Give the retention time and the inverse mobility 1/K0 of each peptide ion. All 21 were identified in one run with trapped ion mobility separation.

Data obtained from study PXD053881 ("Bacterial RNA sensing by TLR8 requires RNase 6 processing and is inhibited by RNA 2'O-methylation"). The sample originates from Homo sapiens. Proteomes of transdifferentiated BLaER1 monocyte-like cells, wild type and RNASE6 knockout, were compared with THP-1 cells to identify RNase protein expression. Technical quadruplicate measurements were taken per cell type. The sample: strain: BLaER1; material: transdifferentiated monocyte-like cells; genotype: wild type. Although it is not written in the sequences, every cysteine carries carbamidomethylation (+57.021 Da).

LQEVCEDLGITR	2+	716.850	49.1	0.981
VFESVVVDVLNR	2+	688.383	77.5	0.993
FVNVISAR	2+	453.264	34.4	0.802
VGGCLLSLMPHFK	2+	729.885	77.4	1.055
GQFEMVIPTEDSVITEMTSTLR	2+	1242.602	91.1	1.297
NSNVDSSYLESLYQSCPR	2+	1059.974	67.3	1.154
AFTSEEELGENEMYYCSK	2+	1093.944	56.8	1.177
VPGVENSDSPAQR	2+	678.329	13.9	0.939
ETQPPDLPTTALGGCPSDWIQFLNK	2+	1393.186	89.8	1.391
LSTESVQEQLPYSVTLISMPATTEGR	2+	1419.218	84.5	1.372
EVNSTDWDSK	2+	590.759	16.1	0.868
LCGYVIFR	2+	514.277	57.1	0.839
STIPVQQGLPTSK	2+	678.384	35.5	0.951
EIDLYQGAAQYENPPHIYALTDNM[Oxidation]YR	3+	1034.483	75.3	1.042
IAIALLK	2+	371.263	58.7	0.732
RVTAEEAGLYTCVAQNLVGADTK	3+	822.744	68.4	0.939
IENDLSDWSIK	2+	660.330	43.1	0.956
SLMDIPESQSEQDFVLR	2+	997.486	76.8	1.134
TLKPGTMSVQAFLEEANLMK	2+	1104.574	85.5	1.270
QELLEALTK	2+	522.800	55.4	0.879
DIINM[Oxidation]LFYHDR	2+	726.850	73.9	0.971